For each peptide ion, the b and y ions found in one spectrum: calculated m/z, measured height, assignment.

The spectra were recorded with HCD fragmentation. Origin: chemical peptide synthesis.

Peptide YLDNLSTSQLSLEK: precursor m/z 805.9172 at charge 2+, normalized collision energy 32
147.11	81	y1
276.16	101	y2
277.15	311	b2
389.24	124	y3
392.18	209	b3
476.27	372	y4
506.22	148	b4
553.31	11	y10^2+
589.36	181	y5
619.31	135	b5
706.34	16	b6
717.41	91	y6
804.45	228	y7
894.42	8	b8
905.49	334	y8
992.53	999	y9
1022.48	9	b9
1105.61	183	y10
1219.65	155	y11
1334.68	393	y12
1335.68	60	b12
1447.76	35	y13

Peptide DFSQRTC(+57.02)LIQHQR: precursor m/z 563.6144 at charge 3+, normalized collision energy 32
175.12	91	y1
220.62	48	y3^2+
263.10	97	b2
303.18	78	y2
341.19	42	y5^2+
350.13	14	b3
440.24	216	y3
448.19	32	b7^2+
504.73	29	b8^2+
568.30	384	y4
606.32	62	y9^2+
634.29	17	b5
670.35	139	y10^2+
681.38	183	y5
713.87	999	y11^2+
735.34	28	b6
787.40	30	y12^2+
794.46	47	y6
895.37	96	b7
954.49	24	y7
1008.46	129	b8
1055.54	24	y8
1121.54	50	b9
1249.60	17	b10

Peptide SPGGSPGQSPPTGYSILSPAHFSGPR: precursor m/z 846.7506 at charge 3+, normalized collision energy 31
175.12	86	y1
185.09	125	b2
242.11	64	b3
272.17	38	y2
299.14	153	b4
329.19	61	y3
350.68	143	y6^2+
386.17	336	b5
416.23	129	y4
434.72	303	y8^2+
478.24	240	y9^2+
534.78	119	y10^2+
540.24	22	b7
563.29	164	y5
591.32	45	y11^2+
634.84	61	y12^2+
668.30	170	b8
700.35	108	y6
716.37	54	y13^2+
755.33	282	b9
771.39	84	y7
843.93	90	y16^2+
868.44	999	y8
892.46	907	y17^2+
935.98	200	y18^2+
955.47	832	y9
1028.52	58	y20^2+
1050.49	78	b12
1068.56	535	y10
1077.04	307	y21^2+
1107.51	110	b13
1120.56	31	y22^2+
1177.58	43	y24^2+
1181.64	97	y11
1268.67	160	y12
1270.57	62	b14
1357.60	85	b15
1431.74	47	y13
1470.69	43	b16
1488.76	48	y14
1686.86	33	y16

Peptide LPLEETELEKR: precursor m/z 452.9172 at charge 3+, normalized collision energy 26
152.11	9	y2^2+
175.12	23	y1
211.14	133	b2
273.17	67	y4^2+
303.21	66	y2
324.23	6	b3
337.70	7	y5^2+
388.22	41	y6^2+
432.26	67	y3
452.74	61	y7^2+
517.26	250	y8^2+
545.34	71	y4
573.80	585	y9^2+
582.31	8	b5
622.33	999	y10^2+
674.38	28	y5
775.43	45	y6
812.40	21	b7
904.47	55	y7
1033.52	73	y8
1146.60	8	y9

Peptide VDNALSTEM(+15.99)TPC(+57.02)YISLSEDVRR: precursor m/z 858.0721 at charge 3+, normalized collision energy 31
175.12	171	y1
215.10	111	b2
329.15	254	b3
400.18	246	b4
430.29	100	y3
513.27	70	b5
747.87	267	y12^2+
798.40	130	y13^2+
830.39	89	b8
871.91	177	y14^2+
936.43	198	y15^2+
986.96	327	y16^2+
1030.47	999	y17^2+
1087.02	299	y18^2+
1122.54	71	y19^2+
1179.56	82	y20^2+

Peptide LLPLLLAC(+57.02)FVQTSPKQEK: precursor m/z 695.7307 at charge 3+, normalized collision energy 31
147.11	169	y1
227.18	566	b2
324.23	558	b3
437.31	196	b4
522.79	84	y9^2+
550.40	83	b5
596.32	93	y10^2+
629.36	186	y5
676.34	282	y11^2+
711.86	687	y12^2+
716.39	254	y6
768.40	740	y13^2+
817.44	185	y7
824.94	999	y14^2+
881.48	480	y15^2+
930.01	905	y16^2+
945.50	284	y8
1191.64	118	y10
1422.70	116	y12

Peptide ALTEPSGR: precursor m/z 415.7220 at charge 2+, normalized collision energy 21
175.12	50	y1
185.13	378	b2
323.66	336	y6^2+
380.20	156	y7^2+
416.23	279	y4
646.32	999	y6
759.40	13	y7

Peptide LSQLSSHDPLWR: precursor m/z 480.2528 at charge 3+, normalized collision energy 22
175.12	12	y1
201.12	190	b2
286.17	19	y4^2+
329.18	49	b3
343.68	2	y5^2+
361.20	19	y2
377.20	9	b7^2+
412.21	29	y6^2+
434.71	46	b8^2+
442.27	18	b4
455.73	45	y7^2+
483.24	4	b9^2+
499.25	225	y8^2+
529.30	5	b5
555.79	357	y9^2+
571.34	158	y4
619.82	566	y10^2+
663.33	999	y11^2+
686.36	37	y5
823.42	10	y6
868.42	7	b8
910.45	9	y7
965.47	2	b9
997.48	16	y8
1110.57	5	y9

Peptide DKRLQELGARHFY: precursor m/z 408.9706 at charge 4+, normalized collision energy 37
182.08	999	y1
200.62	91	b3^2+
244.13	50	b2
321.19	70	b5^2+
329.15	315	y2
375.69	114	y6^2+
385.71	112	b6^2+
389.89	204	b10^3+
400.23	257	b3
432.23	59	y7^2+
435.58	62	b11^3+
442.25	54	b7^2+
463.92	44	y11^3+
466.21	90	y3
506.28	43	b9^2+
513.31	146	b4
584.33	893	b10^2+
622.31	99	y4
641.37	215	b5
652.86	110	b11^2+
693.35	81	y5
750.37	627	y6
770.42	250	b6
863.45	105	y7
883.50	47	b7
940.52	49	b8
1011.56	139	b9
1167.66	53	b10

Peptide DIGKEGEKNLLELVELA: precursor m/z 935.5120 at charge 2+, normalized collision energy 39
203.14	378	y2
229.12	999	b2
286.14	130	b3
332.18	28	y3
414.23	117	b4
429.22	54	b8^2+
486.24	152	b9^2+
542.79	217	b10^2+
543.28	490	b5
599.33	141	b11^2+
600.30	130	b6
663.85	249	b12^2+
720.39	184	b13^2+
729.34	245	b7
834.45	29	b15^2+
857.44	230	b8
971.48	165	b9
1084.56	237	b10
1197.65	145	b11
1326.69	107	b12
1439.77	42	b13

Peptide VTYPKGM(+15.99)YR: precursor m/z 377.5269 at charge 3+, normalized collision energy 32
175.12	210	y1
201.12	121	b2
335.67	249	y5^2+
338.18	69	y2
384.20	999	y6^2+
465.73	85	y7^2+
485.22	25	y3
516.25	17	y8^2+
542.24	770	y4
670.33	482	y5
767.39	426	y6